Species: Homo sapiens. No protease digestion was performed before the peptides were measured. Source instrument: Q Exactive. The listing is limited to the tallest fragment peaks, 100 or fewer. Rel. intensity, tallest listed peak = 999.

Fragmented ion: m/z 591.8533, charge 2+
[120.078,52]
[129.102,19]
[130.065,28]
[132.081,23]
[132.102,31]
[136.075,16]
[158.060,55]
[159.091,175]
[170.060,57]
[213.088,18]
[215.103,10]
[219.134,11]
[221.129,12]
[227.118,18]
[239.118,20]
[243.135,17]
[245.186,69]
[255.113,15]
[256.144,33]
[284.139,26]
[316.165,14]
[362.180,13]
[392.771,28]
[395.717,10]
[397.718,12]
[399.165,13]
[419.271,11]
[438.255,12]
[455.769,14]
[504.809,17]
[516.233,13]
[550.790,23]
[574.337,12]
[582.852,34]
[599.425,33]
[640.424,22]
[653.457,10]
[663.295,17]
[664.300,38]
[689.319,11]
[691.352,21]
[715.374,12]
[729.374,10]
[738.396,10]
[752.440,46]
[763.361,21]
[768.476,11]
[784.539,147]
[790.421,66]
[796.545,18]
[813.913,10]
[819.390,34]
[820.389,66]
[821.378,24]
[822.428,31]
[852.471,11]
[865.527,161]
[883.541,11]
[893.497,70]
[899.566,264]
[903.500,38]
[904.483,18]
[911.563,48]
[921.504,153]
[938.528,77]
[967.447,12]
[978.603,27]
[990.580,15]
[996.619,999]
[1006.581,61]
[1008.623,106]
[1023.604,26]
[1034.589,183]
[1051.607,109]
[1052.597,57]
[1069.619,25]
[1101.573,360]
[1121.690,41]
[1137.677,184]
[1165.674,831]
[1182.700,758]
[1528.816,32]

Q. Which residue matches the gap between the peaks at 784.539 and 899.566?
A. Here the gap is 115.027, a match for aspartate (D) with its residue mass of 115.027.

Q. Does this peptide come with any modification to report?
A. No, there is none to report.

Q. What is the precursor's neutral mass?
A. 1181.692 Da. Working: subtract the proton mass 1.00728 from the m/z, then multiply by 2.

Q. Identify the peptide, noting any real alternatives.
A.
- WPDGKRVVLL	confident

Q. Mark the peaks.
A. y1 (132.102), y2 (245.186), y5 (599.425), y7 (784.539), y7++ (392.771), y8 (899.566), y9 (996.619), b2 (284.139), b3 (399.165), b8 (938.528), b9 (1051.607), y9-H2O (978.603), b6-NH3++ (362.180), b7-NH3 (822.428), a2 (256.144), a9 (1023.604), precursor-H2O++ (582.852), precursor (1182.700), immonium W (159.091)

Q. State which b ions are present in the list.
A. b2, b3, b8 and b9.

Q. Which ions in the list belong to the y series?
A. y1, y2, y5, y7, y8 and y9.

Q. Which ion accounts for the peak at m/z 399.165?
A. m/z 399.165 is assigned as b3, that is, the first 3 residues (WPD), charge 1+.

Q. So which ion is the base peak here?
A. m/z 996.619 = y9; the last 9 residues (PDGKRVVLL), charge 1+.